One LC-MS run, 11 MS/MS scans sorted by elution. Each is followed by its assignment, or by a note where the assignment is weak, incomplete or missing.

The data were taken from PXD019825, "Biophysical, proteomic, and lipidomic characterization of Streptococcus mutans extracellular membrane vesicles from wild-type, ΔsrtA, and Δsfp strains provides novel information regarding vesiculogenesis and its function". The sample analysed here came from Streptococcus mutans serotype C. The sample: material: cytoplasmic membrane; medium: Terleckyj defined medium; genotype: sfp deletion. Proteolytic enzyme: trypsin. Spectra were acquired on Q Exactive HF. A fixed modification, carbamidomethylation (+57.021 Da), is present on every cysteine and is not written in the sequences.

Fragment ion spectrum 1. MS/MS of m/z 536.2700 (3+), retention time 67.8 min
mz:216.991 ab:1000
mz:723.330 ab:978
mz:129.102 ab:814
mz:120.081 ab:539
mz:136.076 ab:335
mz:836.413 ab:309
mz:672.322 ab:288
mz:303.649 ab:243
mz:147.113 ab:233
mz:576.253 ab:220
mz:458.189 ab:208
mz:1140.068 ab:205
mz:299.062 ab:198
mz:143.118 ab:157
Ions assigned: 147.113: y1 | 723.330: y6 | 836.413: y7 | 672.322: b6 | 129.102: y1-H2O | 458.189: internal VDQD | 120.081: imm(F)
Top candidate: ITVDQDVIFENGEK (90%)

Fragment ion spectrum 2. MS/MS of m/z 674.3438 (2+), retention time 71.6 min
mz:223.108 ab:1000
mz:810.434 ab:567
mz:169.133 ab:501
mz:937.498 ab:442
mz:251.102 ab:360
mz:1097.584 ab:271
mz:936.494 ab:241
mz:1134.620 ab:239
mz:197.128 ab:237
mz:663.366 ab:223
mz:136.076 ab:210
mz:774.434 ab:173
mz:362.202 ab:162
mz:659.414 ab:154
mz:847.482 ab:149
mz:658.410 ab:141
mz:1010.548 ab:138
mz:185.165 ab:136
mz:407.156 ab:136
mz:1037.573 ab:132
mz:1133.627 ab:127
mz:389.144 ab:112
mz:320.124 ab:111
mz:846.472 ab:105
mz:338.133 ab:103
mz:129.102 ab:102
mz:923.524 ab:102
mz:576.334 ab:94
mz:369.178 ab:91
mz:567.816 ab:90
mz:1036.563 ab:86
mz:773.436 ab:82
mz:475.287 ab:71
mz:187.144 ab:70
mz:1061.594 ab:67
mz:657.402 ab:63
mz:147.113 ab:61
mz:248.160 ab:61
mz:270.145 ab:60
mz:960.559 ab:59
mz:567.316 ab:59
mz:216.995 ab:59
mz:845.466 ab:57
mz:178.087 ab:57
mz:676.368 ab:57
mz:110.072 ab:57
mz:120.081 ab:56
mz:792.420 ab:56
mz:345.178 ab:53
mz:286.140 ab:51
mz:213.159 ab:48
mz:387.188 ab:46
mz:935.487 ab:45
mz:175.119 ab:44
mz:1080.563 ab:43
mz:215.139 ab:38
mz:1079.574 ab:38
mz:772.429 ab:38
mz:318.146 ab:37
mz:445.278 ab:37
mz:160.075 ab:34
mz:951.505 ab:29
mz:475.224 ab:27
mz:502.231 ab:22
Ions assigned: 147.113: y1 | 248.160: y2 | 362.202: y3 | 475.287: y4 | 576.334: y5 | 663.366: y6 | 810.434: y7 | 923.524: y8 | 1010.548: y9 | 1097.584: y10 | 251.102: b2 | 338.133: b3 | 129.102: y1-H2O | 345.178: y3-NH3 | 792.420: y7-H2O | 1079.574: y10-H2O | 1080.563: y10-NH3 | 320.124: b3-H2O | 407.156: b4-H2O | 223.108: a2 | 187.144: internal TL-CO | 197.128: internal TL-H2O | 215.139: internal TL | 120.081: imm(F) | 136.076: imm(Y)
Top candidate: SYSSIFSTLNTK (99%)

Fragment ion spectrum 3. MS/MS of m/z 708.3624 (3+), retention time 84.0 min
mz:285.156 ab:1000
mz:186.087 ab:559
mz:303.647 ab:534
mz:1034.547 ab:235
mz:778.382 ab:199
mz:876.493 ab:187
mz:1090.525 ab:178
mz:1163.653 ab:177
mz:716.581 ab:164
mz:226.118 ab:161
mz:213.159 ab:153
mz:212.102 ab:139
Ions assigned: 876.493: y8 | 1034.547: y10 | 186.087: b2 | 285.156: b3 | 213.159: internal VI
Top candidate: NAVIAASNYNASAGTIDMIVK (60%)

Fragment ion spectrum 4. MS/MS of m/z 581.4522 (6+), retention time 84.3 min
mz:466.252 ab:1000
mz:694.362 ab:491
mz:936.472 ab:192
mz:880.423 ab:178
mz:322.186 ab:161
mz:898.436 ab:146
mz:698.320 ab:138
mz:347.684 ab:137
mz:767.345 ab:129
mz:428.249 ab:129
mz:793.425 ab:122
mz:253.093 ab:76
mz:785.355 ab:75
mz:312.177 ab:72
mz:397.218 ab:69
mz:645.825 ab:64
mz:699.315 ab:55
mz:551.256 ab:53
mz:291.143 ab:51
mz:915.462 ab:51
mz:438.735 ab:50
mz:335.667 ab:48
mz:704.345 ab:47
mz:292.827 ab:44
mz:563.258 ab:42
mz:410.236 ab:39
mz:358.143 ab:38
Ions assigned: 312.177: y2 | 466.252: y4 | 291.143: y5^2 | 694.362: y6 | 347.684: y6^2 | 793.425: y7 | 397.218: y7^2 | 322.186: b3 | 551.256: b5 | 698.320: b6 | 785.355: b7 | 898.436: b8 | 767.345: b7-H2O | 880.423: b8-H2O | 253.093: internal HD | 428.249: internal IKEG
Top candidate: ALHDNFSIKEGLM(+15.99)TTIHAYTGDQMVLDGPHR (80%) / ALHDNFSIKEGLMTTIHAYTGDQM(+15.99)VLDGPHR (10%)

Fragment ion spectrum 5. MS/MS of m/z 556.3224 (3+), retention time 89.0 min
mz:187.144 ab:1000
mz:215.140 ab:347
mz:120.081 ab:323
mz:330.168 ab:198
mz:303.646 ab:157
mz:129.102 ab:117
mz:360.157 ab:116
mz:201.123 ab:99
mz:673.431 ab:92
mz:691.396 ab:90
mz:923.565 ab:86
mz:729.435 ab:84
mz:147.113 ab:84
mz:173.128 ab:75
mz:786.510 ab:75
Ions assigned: 147.113: y1 | 673.431: y6 | 786.510: y7 | 923.565: y8 | 691.396: y12^2 | 215.140: b2 | 129.102: y1-H2O | 187.144: a2 | 173.128: internal TV-CO | 201.123: internal TV | 360.157: internal PFD | 120.081: imm(F)
Top candidate: TLAPFDVHLITVNVK (90%)

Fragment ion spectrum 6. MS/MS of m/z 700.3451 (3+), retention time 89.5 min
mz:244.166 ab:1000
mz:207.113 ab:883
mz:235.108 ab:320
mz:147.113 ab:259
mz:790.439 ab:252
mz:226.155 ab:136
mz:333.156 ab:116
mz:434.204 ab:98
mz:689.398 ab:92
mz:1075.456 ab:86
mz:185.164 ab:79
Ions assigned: 147.113: y1 | 244.166: y2 | 689.398: y6 | 790.439: y7 | 235.108: b2 | 226.155: y2-H2O | 207.113: a2 | 333.156: internal GQF | 434.204: internal TGQF
Top candidate: YADGSYFDKYVTGQFIPK (90%)

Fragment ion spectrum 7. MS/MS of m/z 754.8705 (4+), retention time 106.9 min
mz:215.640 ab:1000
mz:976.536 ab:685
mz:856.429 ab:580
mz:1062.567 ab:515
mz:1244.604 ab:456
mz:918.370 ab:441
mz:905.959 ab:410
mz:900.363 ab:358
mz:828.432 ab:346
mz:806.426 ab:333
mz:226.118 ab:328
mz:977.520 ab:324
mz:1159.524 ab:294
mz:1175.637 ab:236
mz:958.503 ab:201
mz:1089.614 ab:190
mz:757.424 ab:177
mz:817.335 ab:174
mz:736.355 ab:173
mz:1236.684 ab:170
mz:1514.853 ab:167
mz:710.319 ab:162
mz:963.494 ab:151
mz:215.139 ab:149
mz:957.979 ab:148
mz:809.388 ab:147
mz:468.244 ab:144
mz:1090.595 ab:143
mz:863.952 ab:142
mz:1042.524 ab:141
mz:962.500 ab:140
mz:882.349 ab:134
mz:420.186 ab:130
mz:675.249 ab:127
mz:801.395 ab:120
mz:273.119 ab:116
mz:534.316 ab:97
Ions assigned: 806.426: y7 | 976.536: y9 | 1089.614: y10 | 1236.684: y11 | 828.432: y15^2 | 863.952: y16^2 | 957.979: y18^2 | 675.249: b5 | 817.335: b7 | 918.370: b8 | 1159.524: b11 | 958.503: y9-H2O | 1244.604: y24-NH3^2 | 900.363: b8-H2O | 215.139: internal TL | 273.119: internal SNA | 420.186: internal AFSN
Top candidate: ENMHYAATLAGMAFSNAFLGINHSLAHK (90%)
Apparently also in the isolation window: RADFGYVINAHPELQVILTADDPNNEDPQLISQEIAHHIK (6+), giving 534.316: y4 | 710.319: b6 | 809.388: b7 | 1062.567: y9

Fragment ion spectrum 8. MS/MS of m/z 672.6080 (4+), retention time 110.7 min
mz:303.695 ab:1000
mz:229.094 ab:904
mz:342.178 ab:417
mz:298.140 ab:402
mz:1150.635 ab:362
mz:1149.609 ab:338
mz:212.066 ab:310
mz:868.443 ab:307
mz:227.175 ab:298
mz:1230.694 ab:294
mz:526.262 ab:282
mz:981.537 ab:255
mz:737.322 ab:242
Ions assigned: 981.537: y8 | 229.094: b2 | 342.178: b3 | 526.262: b5 | 212.066: b2-NH3 | 737.322: b7-NH3
Top candidate: NNIPSNNLVDTVIGSPALFLEGM(+15.99)KK (60%)

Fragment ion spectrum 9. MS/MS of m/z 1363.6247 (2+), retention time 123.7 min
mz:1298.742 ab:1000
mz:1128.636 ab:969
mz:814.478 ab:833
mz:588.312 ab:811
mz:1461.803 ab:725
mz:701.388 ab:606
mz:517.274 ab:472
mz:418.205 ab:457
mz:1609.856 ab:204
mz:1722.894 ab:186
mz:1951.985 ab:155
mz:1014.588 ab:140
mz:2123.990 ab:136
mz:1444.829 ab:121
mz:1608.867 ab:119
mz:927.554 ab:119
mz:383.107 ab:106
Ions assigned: 418.205: y3 | 517.274: y4 | 588.312: y5 | 701.388: y6 | 814.478: y7 | 927.554: y8 | 1014.588: y9 | 1128.636: y10 | 1298.742: y12 | 1461.803: y13 | 1608.867: y14 | 1722.894: y15 | 1951.985: y17
Top candidate: SGDDNNGDNDNFYGINSILLAVNER (99%)

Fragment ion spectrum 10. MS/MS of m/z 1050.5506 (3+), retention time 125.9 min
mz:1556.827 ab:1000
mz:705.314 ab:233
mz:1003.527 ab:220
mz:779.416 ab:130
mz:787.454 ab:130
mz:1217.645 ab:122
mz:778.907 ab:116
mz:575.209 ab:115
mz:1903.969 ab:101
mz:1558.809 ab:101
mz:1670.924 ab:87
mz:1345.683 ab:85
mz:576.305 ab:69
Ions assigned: 787.454: y7 | 1003.527: y9 | 1217.645: y11 | 1556.827: y14 | 778.907: y14^2 | 1903.969: y17 | 705.314: b7 | 575.209: b6-NH3
Top candidate: SAGFDNISIDLIYALPNQTITDVKENVAK (60%)

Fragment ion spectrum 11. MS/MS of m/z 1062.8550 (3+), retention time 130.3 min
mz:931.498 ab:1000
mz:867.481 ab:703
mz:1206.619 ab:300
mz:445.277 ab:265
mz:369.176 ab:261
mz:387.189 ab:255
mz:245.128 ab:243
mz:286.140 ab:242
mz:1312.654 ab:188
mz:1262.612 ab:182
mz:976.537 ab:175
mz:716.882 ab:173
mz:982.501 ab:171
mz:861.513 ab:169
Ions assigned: 445.277: y4 | 931.498: y8 | 286.140: b3 | 387.189: b4 | 369.176: b4-H2O
Top candidate: AVDTLGEEAAAVFDAHLM(+15.99)VLADPEM(+15.99)IGQIK (60%)